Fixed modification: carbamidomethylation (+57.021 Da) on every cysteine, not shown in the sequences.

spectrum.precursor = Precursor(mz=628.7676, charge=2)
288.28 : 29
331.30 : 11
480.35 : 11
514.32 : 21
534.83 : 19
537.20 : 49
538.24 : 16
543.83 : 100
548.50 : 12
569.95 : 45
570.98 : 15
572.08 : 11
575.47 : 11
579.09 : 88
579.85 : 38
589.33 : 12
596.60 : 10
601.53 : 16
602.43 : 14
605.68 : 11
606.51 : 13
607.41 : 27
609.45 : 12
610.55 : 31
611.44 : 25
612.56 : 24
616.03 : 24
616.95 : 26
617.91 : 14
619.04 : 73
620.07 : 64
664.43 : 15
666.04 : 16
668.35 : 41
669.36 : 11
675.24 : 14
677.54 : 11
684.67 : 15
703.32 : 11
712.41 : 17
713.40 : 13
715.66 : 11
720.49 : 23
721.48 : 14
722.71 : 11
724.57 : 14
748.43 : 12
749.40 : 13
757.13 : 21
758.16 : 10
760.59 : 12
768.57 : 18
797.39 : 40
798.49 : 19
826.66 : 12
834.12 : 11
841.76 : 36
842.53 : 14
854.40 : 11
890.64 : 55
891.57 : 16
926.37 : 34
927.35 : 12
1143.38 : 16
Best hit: LGCEEMGGFEK [high, 99%]
Modified residues: only the fixed ones | Theoretical neutral mass: 1255.5213 Da | Error: -0.5 ppm | Matched intensity: 27% | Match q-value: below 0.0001 | Order not fixed by the main ion series: G8-K11
Peak identities: 331.30 b3 | 480.35 y4 | 537.20 y5 | 538.24 y5 isotope | 543.83 y9^2+ | 589.33 b5 | 668.35 y6 | 669.36 y6 isotope | 720.49 b6 | 797.39 y7 | 798.49 y7 isotope | 926.37 y8 | 927.35 y8 isotope | 1143.38 y10

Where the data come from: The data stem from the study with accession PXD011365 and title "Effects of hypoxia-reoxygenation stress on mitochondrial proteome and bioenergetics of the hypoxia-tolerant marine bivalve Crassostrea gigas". The analysed material came from Magallana gigas. Sample conditions: material: gill mitochondria; extract: phosphoprotein-enriched mitochondrial proteins. Protease used: trypsin. Expect fragment mass errors of up to 0.5 m/z.